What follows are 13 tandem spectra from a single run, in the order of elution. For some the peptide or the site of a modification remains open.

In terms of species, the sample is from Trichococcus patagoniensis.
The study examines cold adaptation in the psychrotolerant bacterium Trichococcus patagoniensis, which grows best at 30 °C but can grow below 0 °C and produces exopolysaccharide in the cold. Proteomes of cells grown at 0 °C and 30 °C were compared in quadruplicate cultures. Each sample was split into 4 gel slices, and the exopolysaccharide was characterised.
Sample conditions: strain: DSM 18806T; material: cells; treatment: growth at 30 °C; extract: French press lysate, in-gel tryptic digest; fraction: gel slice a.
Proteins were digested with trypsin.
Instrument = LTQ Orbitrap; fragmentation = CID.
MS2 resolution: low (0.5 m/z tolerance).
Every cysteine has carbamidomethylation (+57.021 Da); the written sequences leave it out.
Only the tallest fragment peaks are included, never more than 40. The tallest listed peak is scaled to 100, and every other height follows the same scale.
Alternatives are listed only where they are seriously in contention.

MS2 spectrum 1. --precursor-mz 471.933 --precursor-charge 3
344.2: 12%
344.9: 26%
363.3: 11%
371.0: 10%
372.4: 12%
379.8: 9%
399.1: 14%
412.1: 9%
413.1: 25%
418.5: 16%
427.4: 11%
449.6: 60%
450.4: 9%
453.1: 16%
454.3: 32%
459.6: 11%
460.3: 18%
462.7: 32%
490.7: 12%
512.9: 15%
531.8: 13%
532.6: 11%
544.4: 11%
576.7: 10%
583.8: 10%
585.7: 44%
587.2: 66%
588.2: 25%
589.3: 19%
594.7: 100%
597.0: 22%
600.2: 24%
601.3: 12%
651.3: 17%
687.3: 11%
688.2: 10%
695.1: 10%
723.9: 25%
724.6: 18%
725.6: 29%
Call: unknown

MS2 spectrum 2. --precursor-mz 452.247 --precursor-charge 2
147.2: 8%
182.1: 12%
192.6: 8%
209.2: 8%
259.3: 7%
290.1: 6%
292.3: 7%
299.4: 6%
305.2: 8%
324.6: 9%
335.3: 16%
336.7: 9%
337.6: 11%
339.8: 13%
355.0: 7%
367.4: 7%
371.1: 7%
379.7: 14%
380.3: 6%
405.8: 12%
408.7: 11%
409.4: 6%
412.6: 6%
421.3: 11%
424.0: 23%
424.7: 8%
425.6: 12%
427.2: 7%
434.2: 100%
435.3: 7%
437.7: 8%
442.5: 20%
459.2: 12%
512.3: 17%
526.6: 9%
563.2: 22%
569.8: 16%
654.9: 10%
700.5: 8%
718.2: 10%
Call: no reliable match

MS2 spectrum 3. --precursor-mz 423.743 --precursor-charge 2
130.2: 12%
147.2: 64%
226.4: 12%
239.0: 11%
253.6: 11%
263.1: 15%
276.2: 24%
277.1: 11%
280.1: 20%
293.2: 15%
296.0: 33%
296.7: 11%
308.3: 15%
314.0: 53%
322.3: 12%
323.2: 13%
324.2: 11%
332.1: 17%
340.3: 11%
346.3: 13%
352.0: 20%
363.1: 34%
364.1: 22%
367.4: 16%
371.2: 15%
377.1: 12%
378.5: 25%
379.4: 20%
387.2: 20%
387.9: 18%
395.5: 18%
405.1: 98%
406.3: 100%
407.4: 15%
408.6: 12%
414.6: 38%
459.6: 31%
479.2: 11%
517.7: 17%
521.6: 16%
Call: no confident match

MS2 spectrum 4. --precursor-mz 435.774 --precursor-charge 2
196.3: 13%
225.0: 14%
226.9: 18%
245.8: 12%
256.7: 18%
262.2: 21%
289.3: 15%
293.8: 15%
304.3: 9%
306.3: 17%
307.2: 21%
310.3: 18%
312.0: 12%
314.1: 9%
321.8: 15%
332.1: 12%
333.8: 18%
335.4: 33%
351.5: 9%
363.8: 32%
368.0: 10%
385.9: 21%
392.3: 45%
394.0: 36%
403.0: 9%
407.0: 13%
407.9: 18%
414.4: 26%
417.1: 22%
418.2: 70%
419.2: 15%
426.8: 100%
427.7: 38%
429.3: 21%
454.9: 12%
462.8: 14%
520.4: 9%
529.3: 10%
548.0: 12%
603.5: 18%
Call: unknown

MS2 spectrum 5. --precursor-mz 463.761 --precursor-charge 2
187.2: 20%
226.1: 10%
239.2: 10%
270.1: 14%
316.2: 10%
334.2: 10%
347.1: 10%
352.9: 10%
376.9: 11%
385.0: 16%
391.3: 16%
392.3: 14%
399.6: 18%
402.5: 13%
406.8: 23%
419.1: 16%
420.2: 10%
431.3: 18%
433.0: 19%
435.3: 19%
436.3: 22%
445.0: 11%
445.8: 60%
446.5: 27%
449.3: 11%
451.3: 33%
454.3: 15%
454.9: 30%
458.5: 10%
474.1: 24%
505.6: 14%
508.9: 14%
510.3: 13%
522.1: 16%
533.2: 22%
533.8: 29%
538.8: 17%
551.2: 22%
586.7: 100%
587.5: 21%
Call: no confident match

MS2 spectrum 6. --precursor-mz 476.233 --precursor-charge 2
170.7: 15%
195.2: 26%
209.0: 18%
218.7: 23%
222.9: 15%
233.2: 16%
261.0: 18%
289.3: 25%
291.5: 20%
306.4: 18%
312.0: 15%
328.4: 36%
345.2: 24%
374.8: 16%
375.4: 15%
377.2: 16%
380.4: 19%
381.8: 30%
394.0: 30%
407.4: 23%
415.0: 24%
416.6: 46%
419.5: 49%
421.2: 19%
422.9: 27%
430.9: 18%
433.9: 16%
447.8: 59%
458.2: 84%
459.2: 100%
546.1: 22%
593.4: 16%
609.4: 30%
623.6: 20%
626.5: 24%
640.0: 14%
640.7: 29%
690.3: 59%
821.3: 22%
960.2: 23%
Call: none found

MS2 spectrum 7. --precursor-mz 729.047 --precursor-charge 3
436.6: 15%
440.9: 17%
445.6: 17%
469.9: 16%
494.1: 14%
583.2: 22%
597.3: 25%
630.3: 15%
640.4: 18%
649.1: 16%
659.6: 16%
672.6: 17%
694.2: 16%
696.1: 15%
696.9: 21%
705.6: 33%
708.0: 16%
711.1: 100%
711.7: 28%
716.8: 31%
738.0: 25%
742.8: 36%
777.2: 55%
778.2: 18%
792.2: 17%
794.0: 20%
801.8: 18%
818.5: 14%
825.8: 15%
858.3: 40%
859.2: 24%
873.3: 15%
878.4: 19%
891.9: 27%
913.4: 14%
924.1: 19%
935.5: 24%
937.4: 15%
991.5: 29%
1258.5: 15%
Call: ILSGVIQPTTGDIIM(+15.99)DPNER (prob. 90%)
PTMs: oxidation on M15
Bond coverage: 6 of 19
Peak identities: 630.3 y_5+ | 777.2 y_6+ | 445.6 y_7++ | 738.0 y_13++ | 801.8 y_14++ | 858.3 y_15++ | 583.2 b_6+ | 711.1 b_7+ | 873.3 y_7-NH3+ | 696.1 b_14-H2O++ | 778.2 y_6+ iso1

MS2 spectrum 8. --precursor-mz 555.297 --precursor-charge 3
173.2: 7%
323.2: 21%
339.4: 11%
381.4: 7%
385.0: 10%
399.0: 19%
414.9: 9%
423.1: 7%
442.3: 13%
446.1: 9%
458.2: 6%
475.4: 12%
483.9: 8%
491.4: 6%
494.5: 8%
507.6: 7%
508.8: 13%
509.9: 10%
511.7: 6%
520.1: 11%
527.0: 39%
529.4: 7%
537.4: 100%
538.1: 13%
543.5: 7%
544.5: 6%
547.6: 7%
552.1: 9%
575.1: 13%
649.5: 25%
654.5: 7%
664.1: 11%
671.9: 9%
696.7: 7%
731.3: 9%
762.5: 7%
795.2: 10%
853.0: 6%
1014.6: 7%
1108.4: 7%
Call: no reliable match

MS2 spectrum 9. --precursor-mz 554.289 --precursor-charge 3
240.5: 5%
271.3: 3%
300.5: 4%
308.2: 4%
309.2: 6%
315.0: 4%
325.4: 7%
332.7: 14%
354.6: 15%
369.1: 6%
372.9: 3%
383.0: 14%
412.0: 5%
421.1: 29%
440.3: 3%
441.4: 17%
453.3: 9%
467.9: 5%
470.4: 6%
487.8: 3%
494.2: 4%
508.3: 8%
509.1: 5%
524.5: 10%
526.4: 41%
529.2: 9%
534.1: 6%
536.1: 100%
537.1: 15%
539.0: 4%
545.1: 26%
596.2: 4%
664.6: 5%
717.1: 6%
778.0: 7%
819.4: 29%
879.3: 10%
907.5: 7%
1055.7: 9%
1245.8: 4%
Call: unknown

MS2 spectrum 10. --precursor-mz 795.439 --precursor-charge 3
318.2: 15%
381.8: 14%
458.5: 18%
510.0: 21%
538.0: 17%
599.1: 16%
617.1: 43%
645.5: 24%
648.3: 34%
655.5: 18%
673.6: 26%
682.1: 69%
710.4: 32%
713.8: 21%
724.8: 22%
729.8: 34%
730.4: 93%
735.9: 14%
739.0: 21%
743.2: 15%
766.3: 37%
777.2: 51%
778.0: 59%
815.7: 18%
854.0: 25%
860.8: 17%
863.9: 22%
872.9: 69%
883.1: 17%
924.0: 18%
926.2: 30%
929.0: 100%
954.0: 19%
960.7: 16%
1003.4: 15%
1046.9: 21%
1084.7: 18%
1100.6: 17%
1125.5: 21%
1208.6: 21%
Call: unassigned

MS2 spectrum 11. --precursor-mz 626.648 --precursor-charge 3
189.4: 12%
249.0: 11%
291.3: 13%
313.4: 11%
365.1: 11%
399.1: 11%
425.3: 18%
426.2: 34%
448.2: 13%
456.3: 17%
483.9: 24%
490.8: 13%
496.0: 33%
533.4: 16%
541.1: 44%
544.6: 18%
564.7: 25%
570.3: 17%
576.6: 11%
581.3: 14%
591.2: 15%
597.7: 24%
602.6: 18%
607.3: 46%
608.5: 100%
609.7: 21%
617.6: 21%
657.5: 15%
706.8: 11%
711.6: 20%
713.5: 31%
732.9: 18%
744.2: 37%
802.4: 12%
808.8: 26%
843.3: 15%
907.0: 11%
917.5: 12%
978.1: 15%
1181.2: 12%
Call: unknown

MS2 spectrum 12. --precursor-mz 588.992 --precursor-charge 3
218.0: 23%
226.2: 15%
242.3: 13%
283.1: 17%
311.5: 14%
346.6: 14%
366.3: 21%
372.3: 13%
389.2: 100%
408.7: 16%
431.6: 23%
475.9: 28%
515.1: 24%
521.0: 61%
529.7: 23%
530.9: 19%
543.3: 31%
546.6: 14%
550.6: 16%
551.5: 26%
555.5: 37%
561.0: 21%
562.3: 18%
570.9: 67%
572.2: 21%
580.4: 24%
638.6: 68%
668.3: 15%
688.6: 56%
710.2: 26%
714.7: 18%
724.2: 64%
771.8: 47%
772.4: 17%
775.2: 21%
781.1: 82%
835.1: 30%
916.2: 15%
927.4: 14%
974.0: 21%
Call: unassigned

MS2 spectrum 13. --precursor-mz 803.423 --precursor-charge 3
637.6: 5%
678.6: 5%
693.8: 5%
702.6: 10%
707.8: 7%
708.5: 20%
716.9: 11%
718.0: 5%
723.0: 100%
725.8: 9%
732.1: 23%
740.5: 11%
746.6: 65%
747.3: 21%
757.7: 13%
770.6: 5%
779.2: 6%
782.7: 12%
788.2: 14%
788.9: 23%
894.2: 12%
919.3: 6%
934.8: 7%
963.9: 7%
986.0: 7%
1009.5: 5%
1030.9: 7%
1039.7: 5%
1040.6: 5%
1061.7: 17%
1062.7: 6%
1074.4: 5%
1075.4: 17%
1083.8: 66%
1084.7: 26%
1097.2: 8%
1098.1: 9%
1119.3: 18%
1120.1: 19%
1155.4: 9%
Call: none found